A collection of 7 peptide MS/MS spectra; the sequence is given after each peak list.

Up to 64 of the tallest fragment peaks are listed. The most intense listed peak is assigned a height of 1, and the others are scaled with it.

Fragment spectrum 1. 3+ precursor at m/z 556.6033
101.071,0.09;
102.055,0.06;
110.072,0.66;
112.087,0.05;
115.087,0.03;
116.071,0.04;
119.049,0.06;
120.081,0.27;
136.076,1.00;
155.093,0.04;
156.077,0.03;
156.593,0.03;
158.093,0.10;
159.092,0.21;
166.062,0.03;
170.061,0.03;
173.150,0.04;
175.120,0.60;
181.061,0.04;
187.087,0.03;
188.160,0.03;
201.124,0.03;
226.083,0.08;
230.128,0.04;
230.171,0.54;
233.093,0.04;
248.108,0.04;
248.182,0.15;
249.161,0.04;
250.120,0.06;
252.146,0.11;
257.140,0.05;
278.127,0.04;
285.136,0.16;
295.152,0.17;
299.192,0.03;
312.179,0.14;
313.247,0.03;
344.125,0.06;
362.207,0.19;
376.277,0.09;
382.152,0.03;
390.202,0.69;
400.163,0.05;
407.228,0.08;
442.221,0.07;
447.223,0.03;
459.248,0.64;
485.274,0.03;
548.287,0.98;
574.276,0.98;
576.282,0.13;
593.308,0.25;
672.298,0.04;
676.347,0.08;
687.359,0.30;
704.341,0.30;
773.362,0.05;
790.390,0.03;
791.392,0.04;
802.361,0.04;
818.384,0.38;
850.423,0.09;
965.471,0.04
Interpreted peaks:
ion	m/z
y1 +R	175.120
y2 +H	312.179
y2++	156.593
y3 +F	459.248
y3++	230.128
y4 +D	574.276
y5 +L	687.359
y6 +Y	850.423
b1 +[TMT6plex]-C[Carbamidomethyl]	390.202
b2 +W	576.282
b3 +Q	704.341
b4 +N	818.384
y1-NH3	158.093
y2-NH3	295.152
y3-NH3	442.221
a1	362.207
a2	548.287
a3	676.347
a4	790.390
int(FH-CO)	257.140
int(FH)	285.136
int(DFH)	400.163
imm Q	101.071
imm H	110.072
imm R-NH3	112.087
imm F	120.081
imm Y	136.076
imm W	159.092
cleaved tag	230.171
Leading candidate: [TMT6plex]-C[Carbamidomethyl]WQNYLDFHR (99%)
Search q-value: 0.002; Specificity: one end was not made by the enzyme; Residues whose order the peaks leave open: none

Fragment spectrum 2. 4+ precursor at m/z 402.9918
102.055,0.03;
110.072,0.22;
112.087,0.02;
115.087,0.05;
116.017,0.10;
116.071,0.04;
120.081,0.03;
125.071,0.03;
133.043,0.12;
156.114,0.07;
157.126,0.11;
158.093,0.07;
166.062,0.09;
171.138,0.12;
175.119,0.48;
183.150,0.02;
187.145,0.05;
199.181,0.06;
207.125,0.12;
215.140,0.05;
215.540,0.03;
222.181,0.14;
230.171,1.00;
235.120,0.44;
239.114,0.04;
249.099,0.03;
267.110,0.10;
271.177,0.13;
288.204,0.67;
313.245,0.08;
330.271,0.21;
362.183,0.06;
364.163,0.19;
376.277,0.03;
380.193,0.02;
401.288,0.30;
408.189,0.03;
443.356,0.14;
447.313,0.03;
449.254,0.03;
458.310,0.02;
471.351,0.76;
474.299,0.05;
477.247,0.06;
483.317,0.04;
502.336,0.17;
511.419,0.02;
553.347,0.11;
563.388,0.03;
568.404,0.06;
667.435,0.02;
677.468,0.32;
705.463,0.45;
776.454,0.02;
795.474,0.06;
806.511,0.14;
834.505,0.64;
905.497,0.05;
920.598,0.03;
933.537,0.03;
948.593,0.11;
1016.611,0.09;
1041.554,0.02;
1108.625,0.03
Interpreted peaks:
ion	m/z
y1 +R	175.119
y2 +I	288.204
y3 +L	401.288
y4 +T	502.336
y8	1041.554
b2 +K[TMT6plex]L	471.351
b3 +P	568.404
b4 +H	705.463
b5 +E	834.505
b6++ +L	474.299
y1-NH3	158.093
y2-NH3	271.177
a1	330.271
a2	443.356
a4	677.468
a5	806.511
int(TL-CO)	187.145
int(PH-CO)	207.125
int(TL)	215.140
int(PH)	235.120
int(HE-CO)	239.114
int(HE-H2O)	249.099
int(HE)	267.110
int(HEL-H2O)	362.183
int(PHE)	364.163
int(HEL)	380.193
int(LPHE)	477.247
imm E	102.055
imm H	110.072
imm R-NH3	112.087
imm C(cam)	133.043
cleaved tag	230.171
Leading candidate: K[TMT6plex]LPHELC[Carbamidomethyl]TLIR (95%)
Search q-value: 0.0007; Residues whose order the peaks leave open: K1-L2

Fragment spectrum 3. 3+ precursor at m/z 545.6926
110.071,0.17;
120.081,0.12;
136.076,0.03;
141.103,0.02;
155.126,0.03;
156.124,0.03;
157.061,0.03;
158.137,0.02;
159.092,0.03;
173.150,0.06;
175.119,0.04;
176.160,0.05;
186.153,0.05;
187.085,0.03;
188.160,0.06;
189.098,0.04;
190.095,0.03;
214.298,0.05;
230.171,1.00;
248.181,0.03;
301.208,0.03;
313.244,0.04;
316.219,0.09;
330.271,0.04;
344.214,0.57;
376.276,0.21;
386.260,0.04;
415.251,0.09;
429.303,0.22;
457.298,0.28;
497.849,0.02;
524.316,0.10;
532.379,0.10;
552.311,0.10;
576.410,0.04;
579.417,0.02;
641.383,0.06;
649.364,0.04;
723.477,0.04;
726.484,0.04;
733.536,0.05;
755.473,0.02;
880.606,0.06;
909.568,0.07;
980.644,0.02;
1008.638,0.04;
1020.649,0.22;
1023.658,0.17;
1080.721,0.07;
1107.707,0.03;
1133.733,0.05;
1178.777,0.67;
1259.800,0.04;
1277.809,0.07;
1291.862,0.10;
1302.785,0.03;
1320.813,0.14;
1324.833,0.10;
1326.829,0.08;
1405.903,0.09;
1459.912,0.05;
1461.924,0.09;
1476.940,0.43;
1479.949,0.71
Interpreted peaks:
ion	m/z
y1 +K[TMT6plex]	376.276
y2 +K[TMT6plex]	733.536
y3 +F	880.606
y5 +SL	1080.721
b1 +[TMT6plex]-N	344.214
b2 +L	457.298
b4 +PS	641.383
a1	316.219
a2	429.303
imm F	120.081
cleaved tag	230.171
Leading candidate: [TMT6plex]-NLPSLFK[TMT6plex]K[TMT6plex] isolated at M+1 (99%)
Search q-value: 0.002; Residues whose order the peaks leave open: none

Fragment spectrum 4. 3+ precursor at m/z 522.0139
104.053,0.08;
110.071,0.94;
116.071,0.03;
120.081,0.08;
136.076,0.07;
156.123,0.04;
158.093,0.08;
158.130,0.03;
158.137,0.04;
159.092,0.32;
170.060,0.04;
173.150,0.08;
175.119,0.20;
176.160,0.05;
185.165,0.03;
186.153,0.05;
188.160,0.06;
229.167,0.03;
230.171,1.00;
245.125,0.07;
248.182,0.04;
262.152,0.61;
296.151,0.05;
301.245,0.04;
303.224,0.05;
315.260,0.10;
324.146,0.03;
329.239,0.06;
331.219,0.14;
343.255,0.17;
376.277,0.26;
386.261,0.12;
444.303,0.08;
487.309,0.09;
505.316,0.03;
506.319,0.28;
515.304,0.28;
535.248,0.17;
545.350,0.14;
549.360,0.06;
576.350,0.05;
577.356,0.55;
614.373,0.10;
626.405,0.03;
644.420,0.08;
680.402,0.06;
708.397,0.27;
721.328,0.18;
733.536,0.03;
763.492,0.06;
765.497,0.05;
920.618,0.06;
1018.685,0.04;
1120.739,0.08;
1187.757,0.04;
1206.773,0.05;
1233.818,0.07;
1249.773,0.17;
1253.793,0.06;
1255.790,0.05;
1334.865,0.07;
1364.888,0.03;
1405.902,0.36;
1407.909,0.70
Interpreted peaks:
ion	m/z
y1 +K[TMT6plex]	376.277
y2 +K[TMT6plex]	733.536
y4 +VW	1018.685
b1 +[TMT6plex]-T	331.219
b2 +L	444.303
b3 +T	545.350
b4 +V	644.420
b6 +WK[TMT6plex]	1187.757
b4-H2O	626.405
a1	303.224
imm W	159.092
cleaved tag	230.171
Leading candidate: [TMT6plex]-TLTVWK[TMT6plex]K[TMT6plex] isolated at M+1 (85%); anything else (15%)
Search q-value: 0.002; Residues whose order the peaks leave open: none

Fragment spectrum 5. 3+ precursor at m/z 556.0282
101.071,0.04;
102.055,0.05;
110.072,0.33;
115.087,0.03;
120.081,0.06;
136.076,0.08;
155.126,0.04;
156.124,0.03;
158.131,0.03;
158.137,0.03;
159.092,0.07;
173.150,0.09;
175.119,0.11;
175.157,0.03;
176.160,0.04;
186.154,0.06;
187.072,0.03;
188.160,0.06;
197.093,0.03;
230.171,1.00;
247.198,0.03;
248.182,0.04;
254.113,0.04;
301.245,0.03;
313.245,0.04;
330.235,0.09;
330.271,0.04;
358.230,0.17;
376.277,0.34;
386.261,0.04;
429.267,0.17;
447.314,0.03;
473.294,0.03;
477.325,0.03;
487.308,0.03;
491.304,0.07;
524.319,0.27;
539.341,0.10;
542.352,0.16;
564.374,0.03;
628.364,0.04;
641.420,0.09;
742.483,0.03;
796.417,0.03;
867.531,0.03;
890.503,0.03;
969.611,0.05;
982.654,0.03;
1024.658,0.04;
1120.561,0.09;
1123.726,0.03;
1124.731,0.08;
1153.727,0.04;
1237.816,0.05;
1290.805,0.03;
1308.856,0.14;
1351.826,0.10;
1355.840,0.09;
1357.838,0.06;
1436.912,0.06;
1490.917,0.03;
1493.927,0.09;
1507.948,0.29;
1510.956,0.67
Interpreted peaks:
ion	m/z
y1 +K[TMT6plex]	376.277
y2 +Y	539.341
y4 +QK[TMT6plex]	1024.658
y5 +V	1123.726
b1 +[TMT6plex]-Q	358.230
b2 +A	429.267
b3 +I	542.352
b4 +V	641.420
a1	330.235
imm Q	101.071
imm Y	136.076
cleaved tag	230.171
y5 iso1	1124.731
Leading candidate: [TMT6plex]-QAIVQK[TMT6plex]YK[TMT6plex] isolated at M+1 (99%)
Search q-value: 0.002; Residues whose order the peaks leave open: Q5-K6

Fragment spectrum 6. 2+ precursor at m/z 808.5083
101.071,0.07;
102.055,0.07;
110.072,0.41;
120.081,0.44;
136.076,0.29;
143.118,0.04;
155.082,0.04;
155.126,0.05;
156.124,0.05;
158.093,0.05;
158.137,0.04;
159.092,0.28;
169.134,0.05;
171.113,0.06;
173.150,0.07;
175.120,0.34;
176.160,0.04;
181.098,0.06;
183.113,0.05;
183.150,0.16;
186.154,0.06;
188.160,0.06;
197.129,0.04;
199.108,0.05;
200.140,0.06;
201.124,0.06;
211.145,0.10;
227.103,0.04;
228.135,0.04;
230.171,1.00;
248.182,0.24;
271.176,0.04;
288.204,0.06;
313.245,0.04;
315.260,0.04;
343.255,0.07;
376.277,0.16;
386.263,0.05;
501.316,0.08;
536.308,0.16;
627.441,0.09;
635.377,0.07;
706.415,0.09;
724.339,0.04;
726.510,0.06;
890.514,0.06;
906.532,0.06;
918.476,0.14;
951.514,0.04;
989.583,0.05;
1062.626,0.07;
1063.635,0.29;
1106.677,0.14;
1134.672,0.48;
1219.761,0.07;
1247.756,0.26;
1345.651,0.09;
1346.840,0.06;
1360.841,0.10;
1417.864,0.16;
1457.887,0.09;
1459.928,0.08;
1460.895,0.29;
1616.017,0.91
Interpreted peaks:
ion	m/z
y1 +R	175.120
y2 +I	288.204
y4 +NV	501.316
y7 +FLE	890.514
y8 +V	989.583
y9 +K[TMT6plex]	1346.840
y10 +L	1459.928
b4	627.441
b5 +V	726.510
y1-NH3	158.093
y2-NH3	271.176
precursor	1616.017
imm E	102.055
imm F	120.081
cleaved tag	230.171
Leading candidate: GVLK[TMT6plex]VFLENVIR (95%)
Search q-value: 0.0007; Residues whose order the peaks leave open: G1-V2, F6-E8, N9-V10

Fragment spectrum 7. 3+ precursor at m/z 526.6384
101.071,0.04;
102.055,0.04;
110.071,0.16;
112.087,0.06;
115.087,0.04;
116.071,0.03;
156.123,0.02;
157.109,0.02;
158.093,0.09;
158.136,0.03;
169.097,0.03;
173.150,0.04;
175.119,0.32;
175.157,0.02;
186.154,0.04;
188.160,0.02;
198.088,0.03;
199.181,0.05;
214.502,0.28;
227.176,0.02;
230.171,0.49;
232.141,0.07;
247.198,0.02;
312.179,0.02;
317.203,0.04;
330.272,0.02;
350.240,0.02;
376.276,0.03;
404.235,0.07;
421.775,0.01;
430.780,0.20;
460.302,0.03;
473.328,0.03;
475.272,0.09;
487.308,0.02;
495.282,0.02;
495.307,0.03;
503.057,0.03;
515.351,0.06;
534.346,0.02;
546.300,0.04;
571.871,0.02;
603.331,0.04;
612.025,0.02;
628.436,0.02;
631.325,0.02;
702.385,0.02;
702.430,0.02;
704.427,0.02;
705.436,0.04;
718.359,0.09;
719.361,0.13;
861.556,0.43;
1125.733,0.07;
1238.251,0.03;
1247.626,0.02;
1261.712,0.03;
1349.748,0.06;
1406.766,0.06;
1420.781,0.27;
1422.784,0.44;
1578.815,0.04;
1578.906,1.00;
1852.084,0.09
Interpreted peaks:
ion	m/z
y1 +R	175.119
y6++	430.780
y10	1261.712
b1 +[TMT6plex]-S	317.203
b2 +S	404.235
b3 +A	475.272
b4 +Q	603.331
b5 +N[Deamidated]	718.359
y1-H2O	157.109
y1-NH3	158.093
y2-NH3	515.351
y3-NH3	628.436
y4-NH3++	350.240
y6-H2O++	421.775
imm Q	101.071
imm R-NH3	112.087
cleaved tag	230.171
Leading candidate: [TMT6plex]-SSAQN[Deamidated]GSALK[TMT6plex]R (99%)
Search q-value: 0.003; Residues whose order the peaks leave open: G6-K10

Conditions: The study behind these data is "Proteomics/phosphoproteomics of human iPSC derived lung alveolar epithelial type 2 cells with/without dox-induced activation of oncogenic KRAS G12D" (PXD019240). Species: Homo sapiens. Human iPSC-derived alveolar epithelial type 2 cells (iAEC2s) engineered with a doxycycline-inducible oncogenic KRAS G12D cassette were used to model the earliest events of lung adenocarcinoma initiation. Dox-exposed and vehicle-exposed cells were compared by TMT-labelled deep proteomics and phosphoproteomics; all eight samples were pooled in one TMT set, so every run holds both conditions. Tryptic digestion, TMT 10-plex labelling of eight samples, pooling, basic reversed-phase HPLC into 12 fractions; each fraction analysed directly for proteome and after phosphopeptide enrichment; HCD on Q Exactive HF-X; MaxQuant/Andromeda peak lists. The proteins had been digested by trypsin. Tandem mass spectra were obtained on Q Exactive HF-X. Fragment m/z values are singly charged equivalents where a charge could be assigned, and as recorded otherwise.